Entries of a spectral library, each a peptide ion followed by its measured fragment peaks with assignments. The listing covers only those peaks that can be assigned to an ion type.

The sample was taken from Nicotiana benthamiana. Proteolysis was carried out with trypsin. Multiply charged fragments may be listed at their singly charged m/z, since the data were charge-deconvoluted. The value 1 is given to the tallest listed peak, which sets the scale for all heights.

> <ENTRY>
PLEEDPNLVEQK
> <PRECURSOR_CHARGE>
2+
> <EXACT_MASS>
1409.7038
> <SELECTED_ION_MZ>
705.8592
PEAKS
101.071 / 0.035 "imm Q"
102.055 / 0.032 "imm E"
129.102 / 0.146 "y1-H2O"
130.086 / 0.043 "y1-NH3"
147.113 / 0.130 "y1"
183.149 / 0.945 "a2"
211.144 / 0.502 "b2"
212.103 / 0.041 "int. PN"
215.139 / 0.070 "int. LE-CO"
243.134 / 0.080 "int. LE"
257.160 / 0.071 "y2-H2O"
258.145 / 0.121 "y2-NH3"
259.092 / 0.024 "int. EE"
275.171 / 0.115 "y2"
325.186 / 0.058 "int. PNL"
340.187 / 0.231 "b3"
386.203 / 0.169 "y3-H2O"
404.214 / 0.174 "y3"
424.256 / 0.051 "int. PNLV"
440.214 / 0.029 "int. DPNL"
469.229 / 0.130 "b4"
487.204 / 0.026 "int. LEED"
503.282 / 0.160 "y4"
553.297 / 0.041 "int. PNLVE"
584.255 / 0.406 "b5"
616.367 / 0.046 "y5"
697.347 / 0.044 "parent-NH3++"
730.409 / 0.031 "y6"
795.353 / 0.080 "b7"
810.435 / 0.029 "y7-NH3"
827.461 / 1.000 "y7"
891.415 / 0.031 "b8-NH3"
908.436 / 0.183 "b8"
942.488 / 0.207 "y8"
1007.507 / 0.078 "b9"
1071.530 / 0.355 "y9"
1136.546 / 0.054 "b10"
1182.556 / 0.135 "y10-H2O"
1200.572 / 0.776 "y10"
1313.656 / 0.339 "y11"
$$$$
Confidence: confident, 99%

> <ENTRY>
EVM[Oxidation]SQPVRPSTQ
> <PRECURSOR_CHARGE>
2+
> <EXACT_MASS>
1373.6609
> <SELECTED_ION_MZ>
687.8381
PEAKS
101.071 / 0.042 "imm Q"
147.076 / 0.034 "y1"
201.123 / 0.049 "a2"
211.107 / 0.020 "b2-H2O"
217.065 / 0.010 "int. M[Oxidation]S-H2O"
226.118 / 0.020 "int. QP"
229.119 / 0.033 "b2"
230.113 / 0.011 "y2-H2O"
235.075 / 0.024 "int. M[Oxidation]S"
248.125 / 0.015 "y2"
312.156 / 0.016 "b3-CH4SO"
345.123 / 0.022 "int. M[Oxidation]SQ-H2O"
353.230 / 0.025 "int. PVR"
358.143 / 0.324 "b3-H2O"
363.133 / 0.058 "int. M[Oxidation]SQ"
376.153 / 0.056 "b3"
392.719 / 0.018 "y7++"
432.209 / 0.086 "y4"
445.175 / 0.040 "b4-H2O"
462.200 / 0.042 "int. VM[Oxidation]SQ"
564.777 / 0.015 "y10-H2O++"
573.234 / 0.032 "b5-H2O"
588.309 / 0.106 "y5"
591.244 / 0.018 "b5"
766.424 / 0.015 "y7-H2O"
767.410 / 0.019 "y7-NH3"
784.430 / 1.000 "y7"
895.462 / 0.016 "y8-NH3"
912.492 / 0.054 "y8"
925.453 / 0.020 "b8-H2O"
943.468 / 0.057 "b8"
982.492 / 0.028 "y9-NH3"
999.521 / 0.211 "y9"
1146.561 / 0.046 "y10"
$$$$
Confidence: confident, 99%